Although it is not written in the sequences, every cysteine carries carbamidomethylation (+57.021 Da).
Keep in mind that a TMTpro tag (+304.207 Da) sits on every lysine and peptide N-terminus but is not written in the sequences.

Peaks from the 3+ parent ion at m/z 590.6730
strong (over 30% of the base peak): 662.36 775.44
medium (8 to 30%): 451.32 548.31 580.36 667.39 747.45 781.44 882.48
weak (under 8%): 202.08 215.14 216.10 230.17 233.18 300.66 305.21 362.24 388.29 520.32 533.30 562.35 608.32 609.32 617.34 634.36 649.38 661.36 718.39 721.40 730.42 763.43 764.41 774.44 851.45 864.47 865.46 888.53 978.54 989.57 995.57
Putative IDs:
* GWNILTNSEK (99%)
Modified residues: only the fixed ones; Elemental formula: C67[13C]14H130N16[15N]4O23; Monoisotopic mass: 1768.9969 Da; Neutral mass: 1768.997 Da; Order not fixed by the main ion series: none
Explained peaks: 202.08 is internal-NS, 215.14 is internal-LT, 216.10 is internal-TN, 305.21 is tag ion, 362.24 is b1+, 451.32 is y1+, 520.32 is a2+, 548.31 is b2+, 562.35 is y2-H2O+, 580.36 is y2+, 634.36 is a3+, 649.38 is y3-H2O+, 662.36 is b3+, 667.39 is y3+, 747.45 is a4+, 763.43 is y4-H2O+, 764.41 is y4-NH3+, 775.44 is b4+, 781.44 is y4+, 864.47 is y5-H2O+, 865.46 is y5-NH3+, 882.48 is y5+, 888.53 is b5+, 978.54 is y6-NH3+, 989.57 is b6+, 995.57 is y6+

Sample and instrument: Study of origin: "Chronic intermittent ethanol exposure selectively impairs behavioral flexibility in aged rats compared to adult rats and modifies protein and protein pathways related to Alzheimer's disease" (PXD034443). The specimen is from Rattus norvegicus. Recorded for this sample: material: hippocampus; time: aged (70 weeks old at start); tmt mix: ethanol gavage and water gavage rats; fraction: 14. Digestion protease: trypsin. Recorded on Q Exactive HF.